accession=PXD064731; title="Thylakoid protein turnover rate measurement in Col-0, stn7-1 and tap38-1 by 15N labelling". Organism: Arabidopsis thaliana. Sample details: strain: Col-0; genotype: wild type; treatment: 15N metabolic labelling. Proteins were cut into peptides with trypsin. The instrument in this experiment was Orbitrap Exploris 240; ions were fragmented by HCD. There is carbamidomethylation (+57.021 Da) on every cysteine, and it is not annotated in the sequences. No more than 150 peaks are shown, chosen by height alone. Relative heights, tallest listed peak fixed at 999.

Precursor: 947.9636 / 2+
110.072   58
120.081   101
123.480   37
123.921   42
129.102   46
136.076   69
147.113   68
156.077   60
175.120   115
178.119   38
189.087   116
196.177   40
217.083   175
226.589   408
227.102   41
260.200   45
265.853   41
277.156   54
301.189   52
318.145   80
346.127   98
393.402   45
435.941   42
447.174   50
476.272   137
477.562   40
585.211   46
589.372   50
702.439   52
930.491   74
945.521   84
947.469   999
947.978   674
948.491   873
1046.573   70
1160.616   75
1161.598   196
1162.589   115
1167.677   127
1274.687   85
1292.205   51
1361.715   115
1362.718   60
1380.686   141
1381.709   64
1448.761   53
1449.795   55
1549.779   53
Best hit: SEETSSIDTNELITDLK (0.99)
Modifications: none
Formula: C78H131N19O35
Calculated mass: 1893.9055 Da
Error: +3.8 ppm
Neutral mass: 1893.913 Da
Termini: one end was not made by the enzyme
Stretches of unproven order: S1-E2, N10-E11, T14-D15
Labelled peaks:
* 129.102 = y1-H2O
* 147.113 = y1
* 189.087 = a2
* 217.083 = b2
* 260.200 = y2
* 346.127 = b3
* 447.174 = b4
* 476.272 = y4
* 702.439 = y6
* 945.521 = y8
* 1046.573 = y9
* 1161.598 = y10
* 1274.687 = y11
* 1361.715 = y12
* 1362.718 = y12 isotope
* 1448.761 = y13
* 1549.779 = y14